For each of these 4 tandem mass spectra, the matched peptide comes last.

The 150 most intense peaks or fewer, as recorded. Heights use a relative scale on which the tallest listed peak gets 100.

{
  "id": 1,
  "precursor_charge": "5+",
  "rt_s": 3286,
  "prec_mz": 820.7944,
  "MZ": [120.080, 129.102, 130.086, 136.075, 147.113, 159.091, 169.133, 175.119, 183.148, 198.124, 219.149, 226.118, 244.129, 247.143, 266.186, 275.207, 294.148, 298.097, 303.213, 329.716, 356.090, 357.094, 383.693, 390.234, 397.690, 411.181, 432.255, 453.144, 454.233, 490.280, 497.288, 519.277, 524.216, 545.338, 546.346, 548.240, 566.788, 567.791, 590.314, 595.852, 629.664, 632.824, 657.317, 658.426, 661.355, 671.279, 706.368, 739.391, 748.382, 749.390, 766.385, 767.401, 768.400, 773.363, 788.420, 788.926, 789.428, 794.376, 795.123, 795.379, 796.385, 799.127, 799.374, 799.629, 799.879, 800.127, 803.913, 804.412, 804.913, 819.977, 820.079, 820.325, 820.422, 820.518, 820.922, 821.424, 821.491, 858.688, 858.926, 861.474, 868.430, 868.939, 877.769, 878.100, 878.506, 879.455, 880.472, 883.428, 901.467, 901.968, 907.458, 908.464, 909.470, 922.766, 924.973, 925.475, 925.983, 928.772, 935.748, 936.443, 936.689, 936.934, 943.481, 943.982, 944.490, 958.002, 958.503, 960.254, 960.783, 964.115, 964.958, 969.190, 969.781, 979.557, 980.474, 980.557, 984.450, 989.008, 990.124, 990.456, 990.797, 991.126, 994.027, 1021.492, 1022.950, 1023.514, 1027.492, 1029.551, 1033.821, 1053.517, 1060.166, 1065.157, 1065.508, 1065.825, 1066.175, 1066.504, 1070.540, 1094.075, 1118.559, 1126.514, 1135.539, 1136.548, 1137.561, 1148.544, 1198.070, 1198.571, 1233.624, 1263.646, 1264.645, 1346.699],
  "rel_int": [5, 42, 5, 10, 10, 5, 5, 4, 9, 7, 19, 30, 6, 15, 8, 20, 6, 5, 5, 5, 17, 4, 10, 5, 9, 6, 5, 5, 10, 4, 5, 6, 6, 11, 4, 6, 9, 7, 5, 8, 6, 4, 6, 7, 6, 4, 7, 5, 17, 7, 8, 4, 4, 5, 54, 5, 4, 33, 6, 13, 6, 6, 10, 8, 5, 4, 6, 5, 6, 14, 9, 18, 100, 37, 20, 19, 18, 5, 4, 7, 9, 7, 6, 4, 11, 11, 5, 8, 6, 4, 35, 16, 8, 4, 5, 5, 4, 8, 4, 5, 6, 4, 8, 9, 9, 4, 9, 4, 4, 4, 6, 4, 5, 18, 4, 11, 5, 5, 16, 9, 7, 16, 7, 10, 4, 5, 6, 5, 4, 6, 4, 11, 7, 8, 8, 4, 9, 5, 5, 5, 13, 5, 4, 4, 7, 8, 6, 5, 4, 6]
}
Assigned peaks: 147.113 y1 +K, 275.207 y2 +K, 390.234 y3 +D, 519.277 y4 +E, 590.314 y5 +A, 661.355 y6 +A, 748.382 y7 +S, 861.474 y8 +L, 1021.492 y9 +C[+57.0215], 1135.539 y10 +N, 1263.646 y11 +K, 739.391 y13++ +TI, 803.913 y14++ +E, 868.430 y15++ +E, 924.973 y16++ +L, 989.008 y17++ +Q, 1053.517 y18++ +E, 1198.070 y20++ +C[+57.0215]E, 990.124 y25+++, 1065.157 y27+++ +PQ, 1148.544 y29+++ +HI, 247.143 b2 +FV, 497.288 b4 +IH, 657.317 b5 +C[+57.0215], 794.376 b6 +H, 397.690 b6++, 907.458 b7 +I, 454.233 b7++, 566.788 b9++ +PQ, 1126.514 b18++, 129.102 y1-H2O, 130.086 y1-NH3, 980.474 y17-NH3++, 219.149 a2, 766.385 a6, 411.181 int. IHC[+57.0215], 548.240 int. IHC[+57.0215]H, 671.279 int. PQWGSD, 120.080 imm(F), 159.091 imm(W), 749.390 y7 isotope, 795.379 b6 isotope, 796.385 b6 2nd isotope, 804.412 y14++ isotope, 804.913 y14++ 2nd isotope, 908.464 b7 isotope, 909.470 b7 2nd isotope, 925.475 y16++ isotope, 925.983 y16++ 2nd isotope, 990.456 y25+++ isotope, 990.797 y25+++ 2nd isotope, 991.126 y25+++ 3rd isotope, 1136.548 y10 isotope, 1137.561 y10 2nd isotope, 1198.571 y20++ isotope, 1264.645 y11 isotope
Peptide call: FVIHC[+57.0215]HIPQWGSDKC[+57.0215]EEQLEETIKNC[+57.0215]LSAAEDKK
Chance of being right: 0.99

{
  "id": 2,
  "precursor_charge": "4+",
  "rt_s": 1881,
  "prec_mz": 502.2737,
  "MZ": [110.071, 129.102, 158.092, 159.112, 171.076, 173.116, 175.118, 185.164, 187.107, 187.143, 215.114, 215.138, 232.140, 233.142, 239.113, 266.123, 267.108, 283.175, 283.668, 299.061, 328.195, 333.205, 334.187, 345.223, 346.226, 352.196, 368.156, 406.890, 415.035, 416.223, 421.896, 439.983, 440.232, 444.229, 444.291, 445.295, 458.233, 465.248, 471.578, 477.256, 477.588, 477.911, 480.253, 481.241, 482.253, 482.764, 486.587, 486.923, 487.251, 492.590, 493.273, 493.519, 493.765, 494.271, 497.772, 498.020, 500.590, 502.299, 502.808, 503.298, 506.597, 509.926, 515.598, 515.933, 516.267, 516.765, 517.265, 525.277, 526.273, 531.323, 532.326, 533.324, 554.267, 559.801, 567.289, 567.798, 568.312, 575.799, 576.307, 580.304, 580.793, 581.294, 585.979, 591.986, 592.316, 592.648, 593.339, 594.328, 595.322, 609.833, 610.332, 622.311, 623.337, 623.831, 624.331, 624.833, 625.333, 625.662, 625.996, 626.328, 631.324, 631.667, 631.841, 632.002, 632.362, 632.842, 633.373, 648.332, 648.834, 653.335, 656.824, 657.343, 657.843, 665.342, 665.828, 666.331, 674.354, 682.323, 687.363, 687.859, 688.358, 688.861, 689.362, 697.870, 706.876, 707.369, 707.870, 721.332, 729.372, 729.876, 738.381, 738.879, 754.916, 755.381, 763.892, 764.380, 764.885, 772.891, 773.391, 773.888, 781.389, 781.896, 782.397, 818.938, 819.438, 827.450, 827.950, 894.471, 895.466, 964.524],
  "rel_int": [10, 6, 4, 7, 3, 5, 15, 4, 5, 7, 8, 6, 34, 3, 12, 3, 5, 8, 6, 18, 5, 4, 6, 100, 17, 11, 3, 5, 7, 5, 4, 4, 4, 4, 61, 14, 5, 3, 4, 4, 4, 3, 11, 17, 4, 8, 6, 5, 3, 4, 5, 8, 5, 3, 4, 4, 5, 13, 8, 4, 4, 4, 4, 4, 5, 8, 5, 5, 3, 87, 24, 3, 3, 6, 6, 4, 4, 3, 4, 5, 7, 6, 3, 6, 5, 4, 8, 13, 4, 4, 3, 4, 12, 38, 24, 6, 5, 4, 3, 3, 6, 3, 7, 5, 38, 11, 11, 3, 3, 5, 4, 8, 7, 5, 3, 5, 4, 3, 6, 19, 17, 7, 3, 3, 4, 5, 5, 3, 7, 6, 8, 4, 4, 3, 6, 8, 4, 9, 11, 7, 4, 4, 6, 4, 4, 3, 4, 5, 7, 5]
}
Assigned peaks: 175.118 y1 +R, 232.140 y2 +G, 345.223 y3 +I, 173.116 y3++, 444.291 y4 +V, 531.323 y5 +S, 657.343 y12++, 706.876 y13++ +V, 827.950 y15++ +Q[+0.9840]I, 631.667 y17+++ +TH, 215.138 b2 +IT, 352.196 b3 +H, 481.241 b4 +Q[+0.9840], 594.328 b5 +I, 964.524 b8 +VDR, 482.764 b8++, 559.801 b10++ +PG, 623.831 b11++ +Q, 416.223 b11+++, 687.859 b12++ +Q, 738.381 b13++ +T, 492.590 b13+++, 158.092 y1-NH3, 215.114 y2-NH3, 328.195 y3-NH3, 697.870 y13-H2O++, 754.916 y14-NH3++, 818.938 y15-H2O++, 334.187 b3-H2O, 576.307 b5-H2O, 729.372 b13-H2O++, 772.891 b14-H2O++, 773.391 b14-NH3++, 187.143 a2, 497.772 prec-H2O++++, 498.020 prec-NH3++++, 159.112 int. SV-CO, 187.107 int. SV, 239.113 int. TH, 267.108 int. HQ[+0.9840], 368.156 int. THQ[+0.9840], 110.071 imm(H), 233.142 y2 isotope, 346.226 y3 isotope, 445.295 y4 isotope, 532.326 y5 isotope, 624.331 b11++ isotope, 624.833 b11++ 2nd isotope, 625.333 b11++ 3rd isotope, 632.002 y17+++ isotope, 657.843 y12++ isotope, 688.358 b12++ isotope, 688.861 b12++ 2nd isotope, 689.362 b12++ 3rd isotope, 729.876 b13-H2O++ isotope, 738.879 b13++ isotope, 773.888 b14-NH3++ isotope, 819.438 y15-H2O++ isotope
Peptide call: ITHQ[+0.9840]IVDRPGQQTSVIGR
Chance of being right: 0.99

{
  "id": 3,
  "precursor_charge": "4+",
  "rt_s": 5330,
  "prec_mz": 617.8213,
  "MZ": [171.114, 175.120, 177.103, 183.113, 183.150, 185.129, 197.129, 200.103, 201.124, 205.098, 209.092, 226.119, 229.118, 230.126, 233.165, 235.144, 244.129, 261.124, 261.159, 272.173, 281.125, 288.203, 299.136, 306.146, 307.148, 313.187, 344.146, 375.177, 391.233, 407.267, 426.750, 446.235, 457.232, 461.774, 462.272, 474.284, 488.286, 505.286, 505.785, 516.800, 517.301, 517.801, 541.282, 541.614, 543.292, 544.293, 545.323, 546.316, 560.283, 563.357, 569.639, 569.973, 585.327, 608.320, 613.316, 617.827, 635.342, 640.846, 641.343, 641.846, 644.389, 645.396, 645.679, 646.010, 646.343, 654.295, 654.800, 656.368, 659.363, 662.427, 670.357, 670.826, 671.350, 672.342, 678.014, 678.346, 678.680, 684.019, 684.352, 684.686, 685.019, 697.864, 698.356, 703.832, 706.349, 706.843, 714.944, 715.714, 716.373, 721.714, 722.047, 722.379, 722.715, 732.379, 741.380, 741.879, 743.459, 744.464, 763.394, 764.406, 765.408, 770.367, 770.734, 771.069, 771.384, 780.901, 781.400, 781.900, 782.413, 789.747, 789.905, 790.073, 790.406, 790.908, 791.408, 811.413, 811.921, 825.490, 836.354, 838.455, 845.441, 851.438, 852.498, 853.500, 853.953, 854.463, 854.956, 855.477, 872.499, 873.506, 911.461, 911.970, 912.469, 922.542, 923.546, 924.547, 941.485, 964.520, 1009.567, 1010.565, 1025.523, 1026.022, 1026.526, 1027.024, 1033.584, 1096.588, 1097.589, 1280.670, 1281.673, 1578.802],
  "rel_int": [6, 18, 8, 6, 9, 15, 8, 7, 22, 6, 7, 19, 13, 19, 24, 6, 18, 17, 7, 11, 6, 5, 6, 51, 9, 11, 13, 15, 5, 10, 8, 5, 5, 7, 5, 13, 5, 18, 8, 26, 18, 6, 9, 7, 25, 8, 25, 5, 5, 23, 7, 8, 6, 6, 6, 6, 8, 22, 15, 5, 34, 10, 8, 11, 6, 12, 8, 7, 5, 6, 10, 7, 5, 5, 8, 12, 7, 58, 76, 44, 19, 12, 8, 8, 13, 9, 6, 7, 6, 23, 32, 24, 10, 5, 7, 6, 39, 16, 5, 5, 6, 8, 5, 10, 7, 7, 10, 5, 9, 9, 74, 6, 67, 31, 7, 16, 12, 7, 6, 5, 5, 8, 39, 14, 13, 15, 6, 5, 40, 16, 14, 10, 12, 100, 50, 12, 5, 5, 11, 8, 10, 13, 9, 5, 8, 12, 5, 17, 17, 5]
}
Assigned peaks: 175.120 y1 +R, 288.203 y2 +I, 474.284 y3 +W, 545.323 y4 +A, 644.389 y5 +V, 743.459 y6 +V, 872.499 y7 +E, 1009.567 y8 +H, 505.286 y8++, 1096.588 y9 +S, 1280.670 y11 +PS, 640.846 y11++, 697.864 y12++ +N, 741.380 y13++ +S, 1578.802 y14 +P, 789.905 y14++, 853.953 y15++ +K, 569.639 y15+++, 911.461 y16++ +D, 645.679 y17+++ +L, 1025.523 y18++ +N[+0.9840], 684.019 y18+++, 721.714 y19+++ +I, 770.734 y20+++ +F, 789.747 y21+++ +G, 306.146 b3 +TGF, 732.379 y13-H2O++, 780.901 y14-H2O++, 781.400 y14-NH3++, 845.441 y15-NH3++, 613.316 prec-H2O++++, 171.114 int. VA, 177.103 int. GF-CO, 201.124 int. IN[+0.9840]-CO, 205.098 int. GF, 229.118 int. IN[+0.9840], 233.165 int. FI-CO, 244.129 int. DK, 261.159 int. FI, 281.125 int. PSN-H2O, 299.136 int. PSN, 313.187 int. KPS, 344.146 int. N[+0.9840]LD, 457.232 int. IN[+0.9840]LD, 307.148 b3 isotope, 505.785 y8++ isotope, 569.973 y15+++ isotope, 641.343 y11++ isotope, 641.846 y11++ 2nd isotope, 645.396 y5 isotope, 646.010 y17+++ isotope, 646.343 y17+++ 2nd isotope, 684.352 y18+++ isotope, 684.686 y18+++ 2nd isotope, 685.019 y18+++ 3rd isotope, 722.047 y19+++ isotope, 722.379 y19+++ 2nd isotope, 722.715 y19+++ 3rd isotope, 741.879 y13++ isotope, 744.464 y6 isotope, 771.069 y20+++ isotope, 781.900 y14-NH3++ isotope, 790.406 y14++ isotope, 790.908 y14++ 2nd isotope, 791.408 y14++ 3rd isotope, 873.506 y7 isotope, 911.970 y16++ isotope, 912.469 y16++ 2nd isotope, 1010.565 y8 isotope, 1026.022 y18++ isotope, 1026.526 y18++ 2nd isotope, 1027.024 y18++ 3rd isotope, 1097.589 y9 isotope, 1281.673 y11 isotope
Peptide call: TGFIN[+0.9840]LDKPSNPSSHEVVAWIR
Chance of being right: 0.99

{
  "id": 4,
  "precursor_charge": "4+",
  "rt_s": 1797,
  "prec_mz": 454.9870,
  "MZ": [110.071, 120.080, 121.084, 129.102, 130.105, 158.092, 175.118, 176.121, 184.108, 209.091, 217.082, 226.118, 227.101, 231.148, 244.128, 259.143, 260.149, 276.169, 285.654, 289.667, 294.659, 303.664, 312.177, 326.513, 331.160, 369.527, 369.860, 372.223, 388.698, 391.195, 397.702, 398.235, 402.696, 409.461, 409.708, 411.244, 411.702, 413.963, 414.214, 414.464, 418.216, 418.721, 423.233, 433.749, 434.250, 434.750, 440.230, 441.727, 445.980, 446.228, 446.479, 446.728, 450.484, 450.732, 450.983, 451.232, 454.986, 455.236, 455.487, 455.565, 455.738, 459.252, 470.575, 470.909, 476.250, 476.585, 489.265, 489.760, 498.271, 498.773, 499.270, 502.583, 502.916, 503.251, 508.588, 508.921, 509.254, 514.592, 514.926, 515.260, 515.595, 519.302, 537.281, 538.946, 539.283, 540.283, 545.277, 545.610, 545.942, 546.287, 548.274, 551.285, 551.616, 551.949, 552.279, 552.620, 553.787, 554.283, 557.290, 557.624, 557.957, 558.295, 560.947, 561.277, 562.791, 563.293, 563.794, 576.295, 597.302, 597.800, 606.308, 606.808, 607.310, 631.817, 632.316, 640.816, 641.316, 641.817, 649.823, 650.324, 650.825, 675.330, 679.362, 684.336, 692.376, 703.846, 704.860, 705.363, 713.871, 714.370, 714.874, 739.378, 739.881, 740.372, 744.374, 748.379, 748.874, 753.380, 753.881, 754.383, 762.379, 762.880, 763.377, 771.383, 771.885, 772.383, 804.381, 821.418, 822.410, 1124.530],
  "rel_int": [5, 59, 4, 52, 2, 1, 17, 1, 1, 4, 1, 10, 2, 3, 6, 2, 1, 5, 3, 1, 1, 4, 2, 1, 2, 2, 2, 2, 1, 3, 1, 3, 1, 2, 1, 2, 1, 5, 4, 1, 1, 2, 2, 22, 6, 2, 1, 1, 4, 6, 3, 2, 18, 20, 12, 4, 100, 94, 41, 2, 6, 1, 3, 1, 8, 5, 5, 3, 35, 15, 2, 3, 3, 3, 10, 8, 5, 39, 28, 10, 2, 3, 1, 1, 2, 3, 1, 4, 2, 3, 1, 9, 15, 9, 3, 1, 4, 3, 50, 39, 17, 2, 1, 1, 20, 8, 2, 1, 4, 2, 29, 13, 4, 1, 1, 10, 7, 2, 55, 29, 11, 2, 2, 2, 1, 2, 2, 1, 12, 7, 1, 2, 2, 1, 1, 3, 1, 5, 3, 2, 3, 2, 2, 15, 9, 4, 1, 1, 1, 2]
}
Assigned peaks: 175.118 y1 +R, 312.177 y2 +H, 411.244 y3 +V, 540.283 y4 +E, 398.235 y6++ +VR, 433.749 y7++ +A, 498.271 y8++ +E, 562.791 y9++ +E, 606.308 y10++ +S, 649.823 y11++ +S, 713.871 y12++ +K, 476.250 y12+++, 771.383 y13++ +D, 514.592 y13+++, 557.290 y14+++ +K, 418.216 y14++++, 276.169 b2 +FK, 391.195 b3 +D, 303.664 b5++ +KS, 411.702 b7++ +SE, 703.846 b12++, 753.380 b13++ +V, 548.274 b14+++ +H, 158.092 y1-NH3, 679.362 y5-NH3, 489.265 y8-H2O++, 489.760 y8-NH3++, 553.787 y9-H2O++, 597.302 y10-H2O++, 640.816 y11-H2O++, 704.860 y12-H2O++, 762.379 y13-H2O++, 259.143 b2-NH3, 294.659 b5-H2O++, 804.381 b7-H2O, 402.696 b7-H2O++, 744.374 b13-H2O++, 450.484 prec-H2O++++, 450.732 prec-NH3++++, 454.986 prec++++, 217.082 int. SE, 244.128 int. KD, 331.160 int. DKS, 372.223 int. KDK, 459.252 int. KDKS, 110.071 imm(H), 120.080 imm(F), 121.084 imm(F) isotope, 176.121 y1 isotope, 434.250 y7++ isotope, 434.750 y7++ 2nd isotope, 450.983 prec-NH3++++ isotope, 451.232 prec-NH3++++ 2nd isotope, 455.236 prec++++ isotope, 455.487 prec++++ 2nd isotope, 455.738 prec++++ 3rd isotope, 476.585 y12+++ isotope, 498.773 y8++ isotope, 499.270 y8++ 2nd isotope, 514.926 y13+++ isotope, 515.260 y13+++ 2nd isotope, 515.595 y13+++ 3rd isotope, 557.624 y14+++ isotope, 557.957 y14+++ 2nd isotope, 558.295 y14+++ 3rd isotope, 563.293 y9++ isotope, 563.794 y9++ 2nd isotope, 597.800 y10-H2O++ isotope, 606.808 y10++ isotope, 607.310 y10++ 2nd isotope, 641.316 y11-H2O++ isotope, 641.817 y11-H2O++ 2nd isotope, 650.324 y11++ isotope, 650.825 y11++ 2nd isotope, 705.363 y12-H2O++ isotope, 714.370 y12++ isotope, 714.874 y12++ 2nd isotope, 753.881 b13++ isotope, 754.383 b13++ 2nd isotope, 762.880 y13-H2O++ isotope, 763.377 y13-H2O++ 2nd isotope, 771.885 y13++ isotope, 772.383 y13++ 2nd isotope
Peptide call: FKDKSSEEAVREVHR
Chance of being right: 0.99

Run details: Derived from Homo sapiens. Digestion enzyme: trypsin. Precursor fragmentation: HCD.